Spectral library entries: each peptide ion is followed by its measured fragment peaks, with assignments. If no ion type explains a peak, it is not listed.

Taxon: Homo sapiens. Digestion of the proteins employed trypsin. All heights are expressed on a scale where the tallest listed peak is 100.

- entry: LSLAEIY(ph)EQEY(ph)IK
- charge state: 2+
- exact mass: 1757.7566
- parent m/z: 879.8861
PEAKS
{260.200, 16} "y2"
{296.197, 17} "b3-H2O"
{357.249, 23} "a4"
{385.246, 84} "b4"
{503.229, 54} "y3"
{514.283, 17} "b5"
{614.258, 26} "y4-H2O"
{623.249, 26} "y8 2+"
{627.370, 35} "b6"
{723.285, 25} "y10 2+"
{779.820, 22} "y11 2+"
{889.367, 23} "y6"
{999.442, 24} "b8"
{1132.398, 100} "y7"
{1245.471, 35} "y8"
{1256.550, 18} "b10"
Confidence: near certain